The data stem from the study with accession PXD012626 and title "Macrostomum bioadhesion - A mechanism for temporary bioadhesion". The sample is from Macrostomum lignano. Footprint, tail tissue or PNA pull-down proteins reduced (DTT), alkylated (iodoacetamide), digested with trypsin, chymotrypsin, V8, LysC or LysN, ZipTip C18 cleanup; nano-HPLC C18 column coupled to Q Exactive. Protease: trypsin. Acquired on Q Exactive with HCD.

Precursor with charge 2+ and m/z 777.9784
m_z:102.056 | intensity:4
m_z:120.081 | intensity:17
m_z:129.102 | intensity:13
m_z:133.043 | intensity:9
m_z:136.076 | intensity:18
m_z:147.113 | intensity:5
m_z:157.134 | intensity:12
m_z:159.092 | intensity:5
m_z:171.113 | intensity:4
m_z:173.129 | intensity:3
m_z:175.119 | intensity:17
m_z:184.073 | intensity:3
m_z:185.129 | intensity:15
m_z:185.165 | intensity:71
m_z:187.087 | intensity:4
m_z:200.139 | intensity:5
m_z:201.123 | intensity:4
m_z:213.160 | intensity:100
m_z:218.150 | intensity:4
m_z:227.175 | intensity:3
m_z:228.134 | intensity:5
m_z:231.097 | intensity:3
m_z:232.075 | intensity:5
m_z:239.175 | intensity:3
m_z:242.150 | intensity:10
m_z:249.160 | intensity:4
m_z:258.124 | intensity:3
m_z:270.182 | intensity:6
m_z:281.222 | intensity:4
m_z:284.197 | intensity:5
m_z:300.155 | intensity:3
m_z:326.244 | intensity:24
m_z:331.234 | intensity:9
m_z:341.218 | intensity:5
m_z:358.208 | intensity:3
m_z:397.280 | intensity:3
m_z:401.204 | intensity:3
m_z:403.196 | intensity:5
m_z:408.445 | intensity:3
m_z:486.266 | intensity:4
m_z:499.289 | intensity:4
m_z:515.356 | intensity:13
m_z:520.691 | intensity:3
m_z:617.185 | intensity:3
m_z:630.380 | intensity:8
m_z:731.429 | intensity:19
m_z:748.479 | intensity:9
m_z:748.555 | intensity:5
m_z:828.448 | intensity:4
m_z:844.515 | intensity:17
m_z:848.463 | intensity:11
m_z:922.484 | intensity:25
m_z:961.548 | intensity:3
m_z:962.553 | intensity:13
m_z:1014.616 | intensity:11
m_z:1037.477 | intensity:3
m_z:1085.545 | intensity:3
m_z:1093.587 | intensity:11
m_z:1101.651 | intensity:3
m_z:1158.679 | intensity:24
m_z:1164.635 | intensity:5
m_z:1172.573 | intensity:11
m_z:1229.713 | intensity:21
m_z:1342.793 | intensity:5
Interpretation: IVLAGSGLLTDALLAK (firm, 99%)
Modified residues: none
Elemental formula: C71H127N17O21
Error: +1.9 ppm
Intensity explained: 63%
Backbone bonds with an ion: 12 of 15
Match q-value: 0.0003
Observed mass: 1553.942 Da
Fragment annotation: {"147.113": "y1", "218.150": "y2", "331.234": "y3", "515.356": "y5", "630.380": "y6", "731.429": "y7", "844.515": "y8", "1014.616": "y10", "1101.651": "y11", "1158.679": "y12", "1229.713": "y13", "1342.793": "y14", "213.160": "b2", "326.244": "b3", "397.280": "b4", "129.102": "y1-H2O", "200.139": "y2-H2O", "201.123": "y2-NH3", "185.165": "a2", "157.134": "internal LA-CO", "171.113": "internal GL", "185.129": "internal LA", "227.175": "internal LL", "242.150": "internal LAG", "284.197": "internal VLA", "300.155": "internal DAL", "341.218": "internal VLAG", "401.204": "internal LTDA"}